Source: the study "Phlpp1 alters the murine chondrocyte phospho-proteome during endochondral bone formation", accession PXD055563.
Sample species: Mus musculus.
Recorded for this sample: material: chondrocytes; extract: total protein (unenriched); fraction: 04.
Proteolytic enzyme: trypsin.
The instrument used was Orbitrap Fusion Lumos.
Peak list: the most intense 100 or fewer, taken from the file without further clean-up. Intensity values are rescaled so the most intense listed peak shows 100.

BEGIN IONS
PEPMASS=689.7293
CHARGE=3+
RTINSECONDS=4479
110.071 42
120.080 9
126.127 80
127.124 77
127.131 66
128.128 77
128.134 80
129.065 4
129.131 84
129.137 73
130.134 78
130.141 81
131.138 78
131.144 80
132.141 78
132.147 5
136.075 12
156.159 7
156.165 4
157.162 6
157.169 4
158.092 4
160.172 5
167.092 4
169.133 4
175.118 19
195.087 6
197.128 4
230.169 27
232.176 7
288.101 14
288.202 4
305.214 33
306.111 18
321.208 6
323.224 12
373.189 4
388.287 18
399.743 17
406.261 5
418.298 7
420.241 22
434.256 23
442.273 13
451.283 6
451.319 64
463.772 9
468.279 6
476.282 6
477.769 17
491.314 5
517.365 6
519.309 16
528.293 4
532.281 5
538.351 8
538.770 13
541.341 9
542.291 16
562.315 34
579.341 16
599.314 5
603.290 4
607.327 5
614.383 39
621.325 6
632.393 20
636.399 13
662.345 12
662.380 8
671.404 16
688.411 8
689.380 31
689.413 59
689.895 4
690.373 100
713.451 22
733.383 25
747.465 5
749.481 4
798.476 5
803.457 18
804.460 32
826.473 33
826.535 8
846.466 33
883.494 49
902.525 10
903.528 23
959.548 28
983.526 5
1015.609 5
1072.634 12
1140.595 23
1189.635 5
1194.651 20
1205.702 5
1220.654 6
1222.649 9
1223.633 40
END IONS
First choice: [+304.2071]-DVLGHGAEGTIVYK[+304.2071]
Estimated confidence: high, 99%
Could also be: none close
Formula: C81[13C]14H153N19[15N]4O27 | Calculated monoisotopic mass: 2066.1657 Da | Error: +0.2 ppm
Matched peaks: [(110.071, "imm(H)"), (126.127, "tag reporter"), (127.124, "tag reporter"), (127.131, "tag reporter"), (128.128, "tag reporter"), (128.134, "tag reporter"), (129.131, "tag reporter"), (129.137, "tag reporter"), (130.134, "tag reporter"), (130.141, "tag reporter"), (131.138, "tag reporter"), (131.144, "tag reporter"), (132.141, "tag reporter"), (132.147, "tag reporter"), (136.075, "imm(Y)"), (305.214, "whole tag"), (420.241, "b1"), (451.319, "y1"), (477.769, "b7²⁺"), (491.314, "a2"), (519.309, "b2"), (542.291, "b8²⁺"), (614.383, "y2"), (621.325, "b10²⁺"), (632.393, "b3"), (671.404, "b4-H2O"), (713.451, "y3"), (798.476, "a5"), (826.473, "b5"), (826.535, "y4"), (883.494, "b6"), (1140.595, "b9"), (1223.633, "b10-H2O")]